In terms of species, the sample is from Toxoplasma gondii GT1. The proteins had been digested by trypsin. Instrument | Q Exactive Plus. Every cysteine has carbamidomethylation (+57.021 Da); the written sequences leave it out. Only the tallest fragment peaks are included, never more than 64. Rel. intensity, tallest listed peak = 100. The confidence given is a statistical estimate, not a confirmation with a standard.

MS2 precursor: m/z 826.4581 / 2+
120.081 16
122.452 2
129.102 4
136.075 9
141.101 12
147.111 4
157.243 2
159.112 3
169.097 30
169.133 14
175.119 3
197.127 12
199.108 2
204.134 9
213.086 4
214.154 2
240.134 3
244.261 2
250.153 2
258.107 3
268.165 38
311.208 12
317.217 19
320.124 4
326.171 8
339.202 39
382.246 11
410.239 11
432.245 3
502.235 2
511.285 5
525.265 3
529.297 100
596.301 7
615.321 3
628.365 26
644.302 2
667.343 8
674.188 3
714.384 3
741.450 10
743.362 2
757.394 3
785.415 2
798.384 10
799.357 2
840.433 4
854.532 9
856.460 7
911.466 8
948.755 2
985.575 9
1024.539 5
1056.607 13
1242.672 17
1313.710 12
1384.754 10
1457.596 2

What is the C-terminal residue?
That is lysine (K).

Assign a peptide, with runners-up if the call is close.
APVAAGEAMLIVPDLGK [high, 99%]

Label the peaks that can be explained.
147.111 y1, 204.134 y2, 317.217 y3, 432.245 y4, 529.297 y5, 628.365 y6, 741.450 y7, 854.532 y8, 985.575 y9, 1056.607 y10, 1242.672 y12, 1313.710 y13, 1384.754 y14, 169.097 b2, 268.165 b3, 339.202 b4, 410.239 b5, 596.301 b7, 667.343 b8, 798.384 b9, 911.466 b10, 1024.539 b11, 129.102 y1-H2O, 511.285 y5-H2O, 250.153 b3-H2O, 141.101 a2, 311.208 a4, 382.246 a5, 169.133 int. PV-CO, 197.127 int. PV, 213.086 int. PD, 258.107 int. AGE, 326.171 int. PDL, 525.265 int. PVAAGE

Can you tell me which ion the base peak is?
The peak at m/z 529.297 is y5: the last 5 residues (PDLGK), charge 1+.

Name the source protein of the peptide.
E1 ubiquitin-activating enzyme (TGGT1_290290, S7UQ93), residues 280 to 296.

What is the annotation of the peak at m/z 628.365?
The ion y6 gives the peak at m/z 628.365; it corresponds to the last 6 residues (VPDLGK), charge 1+.